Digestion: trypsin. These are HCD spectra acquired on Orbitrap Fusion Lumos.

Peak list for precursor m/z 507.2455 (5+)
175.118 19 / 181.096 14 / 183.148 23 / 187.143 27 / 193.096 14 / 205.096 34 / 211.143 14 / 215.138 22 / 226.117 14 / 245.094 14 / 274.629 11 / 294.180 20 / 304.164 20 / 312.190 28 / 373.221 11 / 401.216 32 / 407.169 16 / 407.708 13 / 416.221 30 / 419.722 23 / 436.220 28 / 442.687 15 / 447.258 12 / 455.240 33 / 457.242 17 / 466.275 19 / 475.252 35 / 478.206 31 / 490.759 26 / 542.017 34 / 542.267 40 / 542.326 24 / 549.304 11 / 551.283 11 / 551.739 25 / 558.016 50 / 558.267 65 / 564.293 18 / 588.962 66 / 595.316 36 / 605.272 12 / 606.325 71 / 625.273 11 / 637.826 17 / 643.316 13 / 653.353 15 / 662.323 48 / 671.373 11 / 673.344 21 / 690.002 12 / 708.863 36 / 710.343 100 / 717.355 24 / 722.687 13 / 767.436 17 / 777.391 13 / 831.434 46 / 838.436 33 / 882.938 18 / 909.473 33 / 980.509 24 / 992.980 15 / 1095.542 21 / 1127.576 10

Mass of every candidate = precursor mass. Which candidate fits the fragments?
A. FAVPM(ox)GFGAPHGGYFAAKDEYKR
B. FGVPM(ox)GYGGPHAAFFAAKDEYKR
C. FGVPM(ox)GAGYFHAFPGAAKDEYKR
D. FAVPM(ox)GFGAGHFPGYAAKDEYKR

Choose B, FGVPM(ox)GYGGPHAAFFAAKDEYKR.

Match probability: 0.99
Marked peaks:
m/z 175.118: y1
m/z 205.096: b2
m/z 245.094: internal-PM(ox)
m/z 304.164: b3
m/z 373.221: a4
m/z 401.216: b4
m/z 419.722: y6²⁺
m/z 455.240: y7²⁺
m/z 466.275: y3
m/z 490.759: y8²⁺
m/z 564.293: y9²⁺
m/z 588.962: y16³⁺
m/z 595.316: y4
m/z 605.272: b6
m/z 637.826: y10²⁺
m/z 643.316: y17³⁺
m/z 662.323: y18³⁺
m/z 673.344: y11²⁺
m/z 708.863: y12²⁺
m/z 710.343: y5
m/z 777.391: y13²⁺
m/z 838.436: y6
m/z 882.938: y16²⁺
m/z 909.473: y7
m/z 980.509: y8
m/z 992.980: y18²⁺
m/z 1127.576: y9